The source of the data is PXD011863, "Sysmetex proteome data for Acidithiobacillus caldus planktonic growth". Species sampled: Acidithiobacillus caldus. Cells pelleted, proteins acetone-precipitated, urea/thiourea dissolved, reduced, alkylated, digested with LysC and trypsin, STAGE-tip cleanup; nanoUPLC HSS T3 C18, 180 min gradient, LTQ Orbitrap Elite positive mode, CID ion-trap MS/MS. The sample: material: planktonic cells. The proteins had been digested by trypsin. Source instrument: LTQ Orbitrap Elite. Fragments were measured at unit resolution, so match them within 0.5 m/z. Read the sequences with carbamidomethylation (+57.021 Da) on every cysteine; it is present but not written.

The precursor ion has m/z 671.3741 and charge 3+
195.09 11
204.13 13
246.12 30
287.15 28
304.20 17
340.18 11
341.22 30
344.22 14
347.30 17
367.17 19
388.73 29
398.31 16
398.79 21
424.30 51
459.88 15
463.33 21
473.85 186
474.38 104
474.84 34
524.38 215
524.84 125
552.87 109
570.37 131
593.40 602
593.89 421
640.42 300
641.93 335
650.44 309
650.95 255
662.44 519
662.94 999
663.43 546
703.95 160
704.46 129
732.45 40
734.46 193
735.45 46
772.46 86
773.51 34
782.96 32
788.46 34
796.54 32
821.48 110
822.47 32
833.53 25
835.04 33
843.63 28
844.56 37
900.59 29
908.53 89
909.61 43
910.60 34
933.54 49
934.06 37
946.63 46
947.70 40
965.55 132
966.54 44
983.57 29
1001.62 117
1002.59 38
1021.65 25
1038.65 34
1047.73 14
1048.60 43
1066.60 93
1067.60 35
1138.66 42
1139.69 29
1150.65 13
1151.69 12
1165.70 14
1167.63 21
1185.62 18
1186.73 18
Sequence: SKKHPVVAVTGSSGAGTTTVK
Reliability: very strong
Monoisotopic mass: 2011.1062 Da; Share of listed intensity explained: 25%; From protein: Phosphoribulokinase (BAE27_08340, A0A1E7YM60); Protein positions: 2-22; Protein's organism: Acidithiobacillus caldus
Annotation: b10^2 524.38 | y8 734.46 | b9^2 473.85 | b15^2 703.95 | y11 965.55 | y9 821.48 | b11^2 552.87 | y12 1066.60 | y10 908.53 | b8^2 424.30 | b20^2 933.54 | y8+i 735.45 | b9 946.63 | y11+i 966.54 | y10+i 909.61 | y12-18 1048.60 | b16^2 732.45 | y12+i 1067.60 | y18^2 835.04 | b17^2 782.96 | y9+i 822.47 | y2 246.12 | b18^2 833.53 | b4-18 463.33 | y3 347.30 | b10 1047.73 | y13 1165.70